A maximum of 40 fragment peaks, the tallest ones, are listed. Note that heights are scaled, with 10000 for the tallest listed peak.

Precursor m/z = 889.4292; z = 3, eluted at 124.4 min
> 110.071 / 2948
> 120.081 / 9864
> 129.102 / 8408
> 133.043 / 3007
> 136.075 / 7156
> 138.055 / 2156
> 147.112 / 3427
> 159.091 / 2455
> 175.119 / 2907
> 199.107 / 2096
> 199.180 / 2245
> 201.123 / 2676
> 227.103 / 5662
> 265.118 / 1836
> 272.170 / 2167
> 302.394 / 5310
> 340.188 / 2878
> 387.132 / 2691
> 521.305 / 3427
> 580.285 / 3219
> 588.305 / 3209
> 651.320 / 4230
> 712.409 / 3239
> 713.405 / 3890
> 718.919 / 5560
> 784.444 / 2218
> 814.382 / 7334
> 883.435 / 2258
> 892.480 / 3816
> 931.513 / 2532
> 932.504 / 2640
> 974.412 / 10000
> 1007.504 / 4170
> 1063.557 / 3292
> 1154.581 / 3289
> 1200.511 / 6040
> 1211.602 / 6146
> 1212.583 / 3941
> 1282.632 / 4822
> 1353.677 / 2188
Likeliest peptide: HGGSLQAYC[+57.0215]PELAAGFDGNSIFNLK
Match confidence: 99%
Modifications: carbamidomethylation on C9 | Elemental formula: C118H176N32O37S | Theoretical neutral mass: 2665.2595 Da | Precursor error: +2.4 ppm | Explained intensity: 68% | Backbone bonds with an ion: 13 of 24 | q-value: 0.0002 | Observed mass: 2665.266 Da | Order taken from the database: H1-Q6, P10-E11, G18-I21, F22-L24
Fragment matches: y1 at 147.112; y4 at 521.305; y8 at 892.480; y9 at 1007.504; y10 at 1154.581; y11 at 1211.602; y12 at 1282.632; y13 at 1353.677; b6 at 580.285; b7 at 651.320; b8 at 814.382; b9 at 974.412; b11 at 1200.511; y1-18 at 129.102; internal-PE-28 at 199.107; internal-SL at 201.123; internal-PE at 227.103; internal-PEL at 340.188; internal-C[+57.0215]PE at 387.132; imm. H at 110.071; imm. F at 120.081; imm. C(cam) at 133.043; imm. Y at 136.075

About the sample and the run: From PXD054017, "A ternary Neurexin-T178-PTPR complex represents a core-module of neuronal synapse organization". The study's record names Mus musculus and Rattus norvegicus. Experimental condition: material: brain membrane fraction; treatment: none (input membranes); method: Q Exactive HF-X, HCD top25. The protein sample was treated with trypsin for digestion. The fragments were produced by HCD.